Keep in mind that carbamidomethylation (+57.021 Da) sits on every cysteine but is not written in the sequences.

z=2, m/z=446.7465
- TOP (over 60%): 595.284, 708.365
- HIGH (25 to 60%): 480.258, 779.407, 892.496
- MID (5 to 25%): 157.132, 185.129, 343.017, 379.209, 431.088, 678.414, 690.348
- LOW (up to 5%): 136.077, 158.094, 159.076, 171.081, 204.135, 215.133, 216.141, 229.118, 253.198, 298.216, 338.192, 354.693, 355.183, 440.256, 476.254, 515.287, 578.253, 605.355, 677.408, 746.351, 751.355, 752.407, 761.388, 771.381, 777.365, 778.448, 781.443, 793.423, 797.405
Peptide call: IAIDTGFR
Conf.: 99%
PTMs: none
Molecular formula: C40H65N11O12
Calculated monoisotopic mass: 891.4814 Da
Mass error: -3.3 ppm
Share of listed intensity explained: 82%
Labelled peaks:
- a2, 157.13
- y1-NH3, 158.09
- internal TG, 159.08
- b2, 185.13
- internal ID, 229.12
- b3, 298.22
- y6++, 354.69
- y3, 379.21
- y4, 480.26
- y5-NH3, 578.25
- y5, 595.28
- y6-H2O, 690.35
- y6, 708.37
- y7-H2O, 761.39
- y7, 779.41
- p, 892.50

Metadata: The sample was digested using trypsin.